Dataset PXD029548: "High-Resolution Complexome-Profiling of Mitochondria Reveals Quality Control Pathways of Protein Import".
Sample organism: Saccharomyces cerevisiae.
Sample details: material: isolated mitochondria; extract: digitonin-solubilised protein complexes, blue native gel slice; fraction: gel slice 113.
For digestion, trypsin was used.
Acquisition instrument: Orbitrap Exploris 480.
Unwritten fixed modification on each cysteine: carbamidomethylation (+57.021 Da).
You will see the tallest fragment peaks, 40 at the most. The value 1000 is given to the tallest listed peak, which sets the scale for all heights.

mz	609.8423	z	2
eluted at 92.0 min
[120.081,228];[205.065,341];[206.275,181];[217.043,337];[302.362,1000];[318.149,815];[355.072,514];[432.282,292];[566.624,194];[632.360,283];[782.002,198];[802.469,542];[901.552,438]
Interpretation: M[Oxidation]GLVGLAETLAK - 90%
Modified residues: oxidation on M1 | Monoisotopic mass: 1217.6690 Da | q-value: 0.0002 | Source protein: Peroxisomal hydratase-dehydrogenase-epimerase (FOX2, Q02207) | Protein's organism: Saccharomyces cerevisiae | Observed mass: 1217.670 Da | Residues whose order the peaks leave open: M1-G2, G5-L6, A7-E8, T9-K12
Ions assigned:
205.07 b2+
318.15 b3+
432.28 y4+
632.36 y6+
802.47 y8+